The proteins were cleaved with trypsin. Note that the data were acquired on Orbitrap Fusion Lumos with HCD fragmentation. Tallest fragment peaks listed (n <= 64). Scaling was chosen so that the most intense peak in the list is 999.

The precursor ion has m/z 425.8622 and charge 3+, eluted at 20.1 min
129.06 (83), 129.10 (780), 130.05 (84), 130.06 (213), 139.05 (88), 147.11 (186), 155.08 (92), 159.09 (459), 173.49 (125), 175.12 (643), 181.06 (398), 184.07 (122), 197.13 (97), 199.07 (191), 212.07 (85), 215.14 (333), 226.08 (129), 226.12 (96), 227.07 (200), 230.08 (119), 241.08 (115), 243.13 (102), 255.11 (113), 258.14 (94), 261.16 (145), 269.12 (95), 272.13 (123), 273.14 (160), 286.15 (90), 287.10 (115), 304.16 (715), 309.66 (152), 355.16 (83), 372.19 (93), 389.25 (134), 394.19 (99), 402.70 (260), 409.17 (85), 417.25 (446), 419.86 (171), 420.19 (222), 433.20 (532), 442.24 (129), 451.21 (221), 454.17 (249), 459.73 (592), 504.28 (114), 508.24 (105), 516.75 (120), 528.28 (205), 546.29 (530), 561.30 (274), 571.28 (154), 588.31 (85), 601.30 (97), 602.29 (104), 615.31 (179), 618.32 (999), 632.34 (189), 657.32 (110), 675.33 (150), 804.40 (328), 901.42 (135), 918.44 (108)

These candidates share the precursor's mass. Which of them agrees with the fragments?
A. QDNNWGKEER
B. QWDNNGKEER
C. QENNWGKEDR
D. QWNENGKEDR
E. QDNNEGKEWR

Option A. Match counts for b and y ions: 11 for A, 6 for B, 1 for C, 1 for D and 6 for E.

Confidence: very high
Peak annotations: 159.09 -> Imm-W; 175.12 -> y1; 226.08 -> b2-18; 227.07 -> b2-17; 230.08 -> internal-DN; 258.14 -> internal-KE; 286.15 -> y2-18; 304.16 -> y2; 309.66 -> y5^2; 394.19 -> y6-17^2; 402.70 -> y6^2; 419.86 -> prec-18^3; 420.19 -> prec-18^3 13C; 433.20 -> y3; 451.21 -> y7-17^2; 454.17 -> b4-18; 459.73 -> y7^2; 508.24 -> y8-17^2; 516.75 -> y8^2; 561.30 -> y4; 601.30 -> y5-17; 618.32 -> y5; 804.40 -> y6; 901.42 -> y7-17; 918.44 -> y7